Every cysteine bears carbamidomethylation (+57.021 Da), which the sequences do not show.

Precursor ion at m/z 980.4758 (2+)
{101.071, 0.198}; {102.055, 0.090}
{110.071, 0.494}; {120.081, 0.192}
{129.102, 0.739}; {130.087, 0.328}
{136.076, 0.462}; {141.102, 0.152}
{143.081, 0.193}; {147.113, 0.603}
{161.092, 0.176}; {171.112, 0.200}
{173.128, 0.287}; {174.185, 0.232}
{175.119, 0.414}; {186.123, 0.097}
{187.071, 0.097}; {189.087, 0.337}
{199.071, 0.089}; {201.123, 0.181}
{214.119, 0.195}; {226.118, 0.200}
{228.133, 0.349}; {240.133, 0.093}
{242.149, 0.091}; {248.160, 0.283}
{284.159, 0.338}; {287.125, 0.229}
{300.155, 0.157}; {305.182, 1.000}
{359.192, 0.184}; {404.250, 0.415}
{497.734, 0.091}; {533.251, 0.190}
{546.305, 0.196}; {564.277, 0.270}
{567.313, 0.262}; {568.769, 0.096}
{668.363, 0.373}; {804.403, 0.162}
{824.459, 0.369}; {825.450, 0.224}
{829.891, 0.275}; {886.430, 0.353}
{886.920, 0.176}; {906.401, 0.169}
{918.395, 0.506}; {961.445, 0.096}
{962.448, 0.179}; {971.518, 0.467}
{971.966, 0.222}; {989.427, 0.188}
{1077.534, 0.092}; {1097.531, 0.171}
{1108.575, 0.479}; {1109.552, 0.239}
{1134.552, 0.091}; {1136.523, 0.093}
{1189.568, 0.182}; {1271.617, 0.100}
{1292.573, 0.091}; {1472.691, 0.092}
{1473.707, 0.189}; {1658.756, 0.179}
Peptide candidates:
#1 STIGESNYHFGVTYVGTK [confident, 99%]
Calculated mass: 1958.9374 Da
Mass error: -0.2 ppm
Backbone bonds with an ion: 13 of 17
Precursor neutral mass: 1958.937 Da
Peak labels: 102.055 (E immonium); 110.071 (H immonium); 120.081 (F immonium); 129.102 (y1-H2O); 130.087 (y1-NH3); 136.076 (Y immonium); 147.113 (y1); 161.092 (a2); 171.112 (IG internal); 173.128 (VT-CO internal); 187.071 (GE internal); 189.087 (b2); 201.123 (VT internal); 248.160 (y2); 284.159 (b3-H2O); 300.155 (IGE internal); 305.182 (y3); 359.192 (b4); 404.250 (y4); 567.313 (y5); 668.363 (y6); 824.459 (y8); 829.891 (y15^2); 886.430 (y16^2); 971.518 (y9); 971.966 (precursor-NH3^2); 989.427 (b9); 1108.575 (y10); 1292.573 (b12); 1472.691 (y13); 1658.756 (y15)

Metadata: The sample was obtained from Homo sapiens. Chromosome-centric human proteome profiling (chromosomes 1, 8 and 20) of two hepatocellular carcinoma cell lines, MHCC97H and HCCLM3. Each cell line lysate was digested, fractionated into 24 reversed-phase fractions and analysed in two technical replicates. Conditions of this sample: run type: fraction series; strain: MHCC97H; material: cells; health: hepatocellular carcinoma; method: Q Exactive, data-dependent LC-MS/MS. Which fragmentation method? HCD.